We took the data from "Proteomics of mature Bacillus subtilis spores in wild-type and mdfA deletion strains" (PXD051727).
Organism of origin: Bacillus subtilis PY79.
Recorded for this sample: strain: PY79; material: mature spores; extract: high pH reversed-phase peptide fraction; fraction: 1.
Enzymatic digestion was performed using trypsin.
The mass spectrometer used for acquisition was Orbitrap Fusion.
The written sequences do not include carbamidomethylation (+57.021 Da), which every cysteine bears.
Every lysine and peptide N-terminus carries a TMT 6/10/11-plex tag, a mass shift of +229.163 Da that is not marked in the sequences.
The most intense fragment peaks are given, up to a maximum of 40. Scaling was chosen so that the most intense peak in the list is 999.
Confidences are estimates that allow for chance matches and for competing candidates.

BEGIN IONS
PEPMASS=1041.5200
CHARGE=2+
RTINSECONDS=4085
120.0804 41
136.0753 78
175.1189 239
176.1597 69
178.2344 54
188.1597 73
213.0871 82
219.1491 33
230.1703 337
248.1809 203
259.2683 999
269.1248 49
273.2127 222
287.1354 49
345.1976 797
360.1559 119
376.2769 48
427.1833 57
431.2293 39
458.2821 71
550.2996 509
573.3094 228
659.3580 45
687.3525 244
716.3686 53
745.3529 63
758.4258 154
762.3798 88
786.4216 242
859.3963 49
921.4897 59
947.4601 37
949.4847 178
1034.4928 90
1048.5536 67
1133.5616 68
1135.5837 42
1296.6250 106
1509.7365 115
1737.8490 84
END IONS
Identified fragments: 175.1189: y1, 550.2996: y4, 762.3798: y6, 947.4601: y8, 1034.4928: y9, 1133.5616: y10, 1296.6250: y11, 1509.7365: y13, 1737.8490: y15, 345.1976: b1, 458.2821: b2, 573.3094: b3, 687.3525: b4, 786.4216: b5, 949.4847: b6, 1048.5536: b7, 1135.5837: b8, 287.1354: y2-NH3, 745.3529: y6-NH3, 859.3963: y7-NH3, 659.3580: a4, 758.4258: a5, 921.4897: a6, 213.0871: int(PD), 360.1559: int(PDF), 120.0804: imm(F), 136.0753: imm(Y), 230.1703: cleaved tag
Top hit: N[Deamidated]IDNVYVSANPDFVER
Estimated probability: 99%
Elemental formula: C89[13C]4H141N22[15N]O31; Theoretical neutral mass: 2081.0268 Da; Matched intensity: 69%; Backbone bonds with an ion: 11 of 15; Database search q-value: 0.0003; Protein: Probable spore germination lipoprotein YhcN (yhcN, P54598); Position in protein: 141-156; Residues whose order the peaks leave open: A9-N10, P11-D12, F13-E15